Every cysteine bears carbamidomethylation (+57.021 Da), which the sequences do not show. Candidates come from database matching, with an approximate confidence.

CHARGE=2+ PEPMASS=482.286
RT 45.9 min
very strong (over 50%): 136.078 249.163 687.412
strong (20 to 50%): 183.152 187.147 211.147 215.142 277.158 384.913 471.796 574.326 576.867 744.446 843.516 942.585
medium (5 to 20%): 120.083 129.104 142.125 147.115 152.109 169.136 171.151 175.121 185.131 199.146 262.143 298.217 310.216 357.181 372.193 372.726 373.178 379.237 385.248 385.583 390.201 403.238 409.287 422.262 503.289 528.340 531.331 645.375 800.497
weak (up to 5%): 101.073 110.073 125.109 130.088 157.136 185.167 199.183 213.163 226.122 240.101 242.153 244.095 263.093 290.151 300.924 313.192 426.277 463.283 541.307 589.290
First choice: YLLALQDK (prob. 99%)
Backbone bonds with an ion: 7 of 7
Neutral mass: 962.557 Da
Explained peaks: 101.073 immonium Q; 129.104 y1-18; 130.088 y1-17; 136.078 immonium Y; 147.115 y1; 157.136 int LA-28; 185.131 int LA; 242.153 int LQ; 244.095 int QD; 249.163 a2; 262.143 y2; 277.158 b2; 298.217 int LLA; 313.192 int ALQ; 357.181 int LQD; 372.193 y3-18; 373.178 y3-17; 390.201 y3; 426.277 int LALQ; 503.289 y4; 574.326 y5; 687.412 y6; 800.497 y7

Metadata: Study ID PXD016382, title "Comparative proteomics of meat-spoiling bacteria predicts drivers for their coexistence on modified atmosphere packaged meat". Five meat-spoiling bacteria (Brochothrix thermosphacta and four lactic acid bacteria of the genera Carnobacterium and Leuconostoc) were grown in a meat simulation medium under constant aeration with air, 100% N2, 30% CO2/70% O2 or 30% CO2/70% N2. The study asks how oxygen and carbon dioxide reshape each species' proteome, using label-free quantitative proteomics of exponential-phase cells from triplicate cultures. Recorded for this sample: material: bacterial cells; medium: meat simulation medium; time: exponential growth phase. The sample was digested using trypsin. Data were collected with HCD fragmentation on Q Exactive HF-X.